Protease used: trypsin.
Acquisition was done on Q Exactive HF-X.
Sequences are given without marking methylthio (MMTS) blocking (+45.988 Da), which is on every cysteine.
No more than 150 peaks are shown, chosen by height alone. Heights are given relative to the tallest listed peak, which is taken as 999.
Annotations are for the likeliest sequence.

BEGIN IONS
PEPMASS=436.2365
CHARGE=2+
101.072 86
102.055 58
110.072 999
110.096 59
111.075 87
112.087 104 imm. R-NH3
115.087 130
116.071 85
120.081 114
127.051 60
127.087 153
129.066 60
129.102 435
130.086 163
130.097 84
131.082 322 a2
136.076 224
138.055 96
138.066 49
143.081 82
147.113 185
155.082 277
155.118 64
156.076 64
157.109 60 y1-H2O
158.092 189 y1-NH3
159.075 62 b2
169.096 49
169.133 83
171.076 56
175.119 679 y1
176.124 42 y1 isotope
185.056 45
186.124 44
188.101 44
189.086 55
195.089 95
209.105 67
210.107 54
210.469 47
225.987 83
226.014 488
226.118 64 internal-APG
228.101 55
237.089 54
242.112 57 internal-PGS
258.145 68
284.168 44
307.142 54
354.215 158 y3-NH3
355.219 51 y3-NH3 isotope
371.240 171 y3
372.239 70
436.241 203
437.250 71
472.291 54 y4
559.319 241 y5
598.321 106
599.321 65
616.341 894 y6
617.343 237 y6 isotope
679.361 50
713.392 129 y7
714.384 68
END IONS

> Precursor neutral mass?
Evaluating 2 × (m/z − 1.00728) gives 870.458 Da.

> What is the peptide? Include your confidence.
SAPGSTPVR
Confidence: 99%

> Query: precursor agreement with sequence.
The calculated m/z is 436.2352, so the error is +2.9 ppm.

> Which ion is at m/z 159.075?
That peak, m/z 159.075, is b2: the first 2 residues (SA), charge 1+.

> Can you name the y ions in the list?
y1, y3, y4, y5, y6 and y7.